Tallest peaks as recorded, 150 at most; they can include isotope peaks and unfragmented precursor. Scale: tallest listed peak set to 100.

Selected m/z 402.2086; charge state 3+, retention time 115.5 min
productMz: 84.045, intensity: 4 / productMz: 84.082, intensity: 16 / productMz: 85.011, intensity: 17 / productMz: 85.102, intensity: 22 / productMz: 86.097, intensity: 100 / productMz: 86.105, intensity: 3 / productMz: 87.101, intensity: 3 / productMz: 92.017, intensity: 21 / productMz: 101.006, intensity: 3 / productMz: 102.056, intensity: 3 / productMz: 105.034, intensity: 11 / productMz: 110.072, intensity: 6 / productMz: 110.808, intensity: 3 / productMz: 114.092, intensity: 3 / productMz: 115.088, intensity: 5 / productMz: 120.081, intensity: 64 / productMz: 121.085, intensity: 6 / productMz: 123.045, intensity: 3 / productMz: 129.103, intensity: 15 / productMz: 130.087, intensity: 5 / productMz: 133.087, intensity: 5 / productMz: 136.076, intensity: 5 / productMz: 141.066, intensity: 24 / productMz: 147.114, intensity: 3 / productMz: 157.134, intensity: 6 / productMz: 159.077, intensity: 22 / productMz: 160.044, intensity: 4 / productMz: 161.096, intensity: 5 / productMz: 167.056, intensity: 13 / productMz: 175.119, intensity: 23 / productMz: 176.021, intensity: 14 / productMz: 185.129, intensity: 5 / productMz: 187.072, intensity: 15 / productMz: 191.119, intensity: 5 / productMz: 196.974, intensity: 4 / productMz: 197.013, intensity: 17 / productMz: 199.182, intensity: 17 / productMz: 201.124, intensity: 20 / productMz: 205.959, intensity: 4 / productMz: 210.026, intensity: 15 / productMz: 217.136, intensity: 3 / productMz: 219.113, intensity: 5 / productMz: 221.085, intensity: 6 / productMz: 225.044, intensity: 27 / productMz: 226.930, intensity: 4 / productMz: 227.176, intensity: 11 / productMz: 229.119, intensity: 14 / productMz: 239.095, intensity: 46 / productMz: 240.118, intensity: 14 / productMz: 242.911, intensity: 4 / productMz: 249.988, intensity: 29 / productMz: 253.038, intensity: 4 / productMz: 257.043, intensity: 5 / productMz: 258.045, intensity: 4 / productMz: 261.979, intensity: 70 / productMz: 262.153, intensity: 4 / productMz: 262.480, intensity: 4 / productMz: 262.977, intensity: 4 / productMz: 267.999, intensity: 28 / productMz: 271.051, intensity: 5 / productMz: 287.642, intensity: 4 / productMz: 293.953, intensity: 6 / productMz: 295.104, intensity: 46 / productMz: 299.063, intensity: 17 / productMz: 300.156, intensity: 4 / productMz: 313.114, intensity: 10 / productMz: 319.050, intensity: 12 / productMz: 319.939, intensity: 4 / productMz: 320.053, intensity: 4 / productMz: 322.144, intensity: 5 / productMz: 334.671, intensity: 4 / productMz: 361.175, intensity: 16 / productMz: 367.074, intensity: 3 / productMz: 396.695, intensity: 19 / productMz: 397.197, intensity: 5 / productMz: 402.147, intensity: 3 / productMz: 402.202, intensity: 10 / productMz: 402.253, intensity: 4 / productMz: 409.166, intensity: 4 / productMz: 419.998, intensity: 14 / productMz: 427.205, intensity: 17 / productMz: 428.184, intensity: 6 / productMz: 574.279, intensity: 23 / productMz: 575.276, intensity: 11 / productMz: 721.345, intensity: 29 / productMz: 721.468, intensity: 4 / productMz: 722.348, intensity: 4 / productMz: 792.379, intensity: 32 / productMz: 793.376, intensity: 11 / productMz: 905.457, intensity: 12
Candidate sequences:
1. ADLLAFFHDR (75%)
2. ADLIAFFHDR (20%)
Mass alone cannot separate the I and L versions.
Measured neutral mass: 1203.604 Da
Peak annotations (top candidate): [(175.119, "y1"), (427.205, "y3"), (574.279, "y4"), (287.642, "y4^2"), (721.345, "y5"), (361.175, "y5^2"), (792.379, "y6"), (396.695, "y6^2"), (905.457, "y7"), (187.072, "b2"), (300.156, "b3"), (159.077, "a2"), (86.097, "immonium L/I"), (110.072, "immonium H"), (120.081, "immonium F"), (87.101, "immonium L/I 13C"), (121.085, "immonium F 13C"), (397.197, "y6^2 13C"), (722.348, "y5 13C"), (793.376, "y6 13C")]

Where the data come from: Digested with trypsin. Mass spectrometer used: Q Exactive.